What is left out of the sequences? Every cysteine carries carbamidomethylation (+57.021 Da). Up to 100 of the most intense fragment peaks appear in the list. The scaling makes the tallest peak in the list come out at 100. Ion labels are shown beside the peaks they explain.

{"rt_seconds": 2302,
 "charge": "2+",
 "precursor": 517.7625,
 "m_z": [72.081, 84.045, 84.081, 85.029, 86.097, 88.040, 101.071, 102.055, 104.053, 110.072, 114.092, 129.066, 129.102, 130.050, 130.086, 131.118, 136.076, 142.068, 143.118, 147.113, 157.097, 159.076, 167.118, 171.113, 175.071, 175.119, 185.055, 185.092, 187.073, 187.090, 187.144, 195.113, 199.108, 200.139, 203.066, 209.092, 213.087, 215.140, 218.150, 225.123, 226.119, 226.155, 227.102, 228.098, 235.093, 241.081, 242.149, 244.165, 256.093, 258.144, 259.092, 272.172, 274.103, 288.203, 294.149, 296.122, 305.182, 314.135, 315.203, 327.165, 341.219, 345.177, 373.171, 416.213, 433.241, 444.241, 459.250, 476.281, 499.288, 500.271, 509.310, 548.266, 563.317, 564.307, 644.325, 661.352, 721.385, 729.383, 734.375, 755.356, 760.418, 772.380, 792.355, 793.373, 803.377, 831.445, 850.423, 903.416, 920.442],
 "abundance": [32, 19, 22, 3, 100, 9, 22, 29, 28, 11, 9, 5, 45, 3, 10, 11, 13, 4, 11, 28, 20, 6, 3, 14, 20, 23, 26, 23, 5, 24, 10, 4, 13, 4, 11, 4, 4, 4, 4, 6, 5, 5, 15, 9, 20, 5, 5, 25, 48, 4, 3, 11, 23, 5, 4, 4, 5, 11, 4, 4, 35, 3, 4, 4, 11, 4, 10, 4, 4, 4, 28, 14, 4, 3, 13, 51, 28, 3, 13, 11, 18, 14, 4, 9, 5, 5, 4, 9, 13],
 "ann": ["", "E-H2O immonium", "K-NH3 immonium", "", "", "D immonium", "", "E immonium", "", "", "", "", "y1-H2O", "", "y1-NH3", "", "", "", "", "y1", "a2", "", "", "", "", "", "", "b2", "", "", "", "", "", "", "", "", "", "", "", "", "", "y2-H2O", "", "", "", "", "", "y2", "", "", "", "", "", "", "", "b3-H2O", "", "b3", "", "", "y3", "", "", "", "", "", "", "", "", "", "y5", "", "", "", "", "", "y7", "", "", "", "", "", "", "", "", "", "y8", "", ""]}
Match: SPEPDPAPPK, 0.90
Modified residues: none | Calculated monoisotopic mass: 1033.5080 Da | Mass error: +2.3 ppm | Explained intensity: 29% | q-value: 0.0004
Probable co-eluting peptide: DSAVLDQSAK (2+), giving 203.066 [b2], 218.150 [y2], 274.103 [b3], 305.182 [y3], 373.171 [b4], 433.241 [y4], 548.266 [y5], 661.352 [y6], 760.418 [y7]

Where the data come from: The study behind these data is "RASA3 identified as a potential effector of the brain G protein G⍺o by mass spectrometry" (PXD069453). Taxon: Mus musculus. Proteins were cut into peptides with trypsin. Analysis was carried out on Q Exactive Plus.